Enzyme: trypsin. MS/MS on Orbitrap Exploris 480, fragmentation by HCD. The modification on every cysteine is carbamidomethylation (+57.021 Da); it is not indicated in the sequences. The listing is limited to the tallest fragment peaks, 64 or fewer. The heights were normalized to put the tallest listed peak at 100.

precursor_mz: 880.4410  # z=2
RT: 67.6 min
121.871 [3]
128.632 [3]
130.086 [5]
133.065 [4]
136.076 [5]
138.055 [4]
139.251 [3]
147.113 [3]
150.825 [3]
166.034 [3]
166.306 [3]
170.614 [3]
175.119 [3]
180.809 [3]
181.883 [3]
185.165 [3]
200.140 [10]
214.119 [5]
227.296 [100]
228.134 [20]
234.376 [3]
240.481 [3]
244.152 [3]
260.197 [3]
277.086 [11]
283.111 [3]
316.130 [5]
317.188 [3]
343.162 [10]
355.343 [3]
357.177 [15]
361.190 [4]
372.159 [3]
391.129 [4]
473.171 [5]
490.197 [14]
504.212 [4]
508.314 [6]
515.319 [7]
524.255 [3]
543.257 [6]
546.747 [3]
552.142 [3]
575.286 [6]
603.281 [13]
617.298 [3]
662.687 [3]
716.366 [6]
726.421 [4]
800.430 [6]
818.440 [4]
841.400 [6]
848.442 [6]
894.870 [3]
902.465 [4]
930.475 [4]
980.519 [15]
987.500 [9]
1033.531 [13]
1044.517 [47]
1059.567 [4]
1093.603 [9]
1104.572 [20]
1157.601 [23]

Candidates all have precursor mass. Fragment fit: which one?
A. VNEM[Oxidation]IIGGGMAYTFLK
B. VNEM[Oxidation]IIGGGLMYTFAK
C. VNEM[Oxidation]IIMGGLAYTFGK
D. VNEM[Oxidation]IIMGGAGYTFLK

Selected: A, VNEM[Oxidation]IIGGGMAYTFLK.

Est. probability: 99%
Annotated peaks: 147.113 -> y1 +K | 260.197 -> y2 +L | 508.314 -> y4 +TF | 930.475 -> y8 | 987.500 -> y9 +G | 1044.517 -> y10 +G | 1157.601 -> y11 +I | 214.119 -> b2 +VN | 343.162 -> b3 +E | 490.197 -> b4 +M[Oxidation] | 603.281 -> b5 +I | 716.366 -> b6 +I | 130.086 -> y1-NH3 | 473.171 -> b4-NH3 | 575.286 -> a5 | 848.442 -> precursor-CH4SO 2+ | 228.134 -> internal-IGG | 391.129 -> internal-NEM[Oxidation] | 504.212 -> internal-NEM[Oxidation]I | 136.076 -> imm. Y